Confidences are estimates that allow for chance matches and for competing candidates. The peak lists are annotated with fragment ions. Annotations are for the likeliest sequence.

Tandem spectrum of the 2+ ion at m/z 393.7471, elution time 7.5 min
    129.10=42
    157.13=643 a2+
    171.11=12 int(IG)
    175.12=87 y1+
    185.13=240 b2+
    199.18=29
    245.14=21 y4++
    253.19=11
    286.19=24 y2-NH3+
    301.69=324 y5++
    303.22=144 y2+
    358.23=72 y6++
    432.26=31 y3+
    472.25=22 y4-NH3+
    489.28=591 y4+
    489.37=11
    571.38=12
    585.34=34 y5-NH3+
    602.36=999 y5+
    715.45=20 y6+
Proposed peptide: AIIGEKR (prob. 99%)
Chemical formula: C34H63N11O10
Mass error: +4.7 ppm
Share of listed intensity explained: 97%
Measured neutral mass: 785.480 Da
Specificity: one end was not made by the enzyme
Residues whose order the peaks leave open: none

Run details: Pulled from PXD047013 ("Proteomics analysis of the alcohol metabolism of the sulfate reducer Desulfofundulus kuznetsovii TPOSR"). Sampled organism(s): Desulfofundulus sp. TPOSR. Recorded for this sample: strain: TPOSR (DSM 110707); genome: GCF_011393055.1; material: cells; time: mid-exponential phase. Digested with trypsin. Data were collected with HCD fragmentation on Orbitrap Exploris 480.